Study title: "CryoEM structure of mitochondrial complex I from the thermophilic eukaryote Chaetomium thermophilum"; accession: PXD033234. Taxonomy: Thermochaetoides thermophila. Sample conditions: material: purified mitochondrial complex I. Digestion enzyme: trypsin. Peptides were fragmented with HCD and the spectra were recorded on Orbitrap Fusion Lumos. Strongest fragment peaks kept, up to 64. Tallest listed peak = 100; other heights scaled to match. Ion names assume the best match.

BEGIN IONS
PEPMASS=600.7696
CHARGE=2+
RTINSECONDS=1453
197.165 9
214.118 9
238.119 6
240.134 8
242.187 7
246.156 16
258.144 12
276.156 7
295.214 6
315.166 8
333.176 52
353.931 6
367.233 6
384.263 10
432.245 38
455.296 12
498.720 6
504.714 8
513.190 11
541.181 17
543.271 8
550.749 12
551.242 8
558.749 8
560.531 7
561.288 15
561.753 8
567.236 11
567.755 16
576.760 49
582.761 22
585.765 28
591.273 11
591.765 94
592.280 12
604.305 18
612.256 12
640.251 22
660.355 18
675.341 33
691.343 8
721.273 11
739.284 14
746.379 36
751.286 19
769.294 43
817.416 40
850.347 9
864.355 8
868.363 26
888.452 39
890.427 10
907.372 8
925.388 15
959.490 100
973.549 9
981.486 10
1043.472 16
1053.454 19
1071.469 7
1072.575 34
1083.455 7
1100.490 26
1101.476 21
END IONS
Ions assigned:
276.16 y2 +EK
333.18 y3 +G
432.25 y4 +V
561.29 y5 +E
660.36 y6 +V
214.12 b3 +VGG
541.18 b6 +SSE(+23.96)
640.25 b7 +V
769.29 b8 +E
868.36 b9 +V
925.39 b10 +G
258.14 y2-H2O
315.17 y3-H2O
1083.46 y11-H2O
751.29 b8-H2O
850.35 b9-H2O
907.37 b10-H2O
513.19 a6
612.26 a7
591.77 precursor-H2O 2+
ID: VGGSSEVEVGEK and an aluminium ion in place of three protons (+23.958 Da), position not fixed by the fragments
How sure: fairly high, 90%
Lower-ranked matches: -
Protein: Mitochondrial heat shock protein 60-like protein (CTHT_0006080, G0RYB3)
Location: 408-419
Measured neutral mass: 1199.525 Da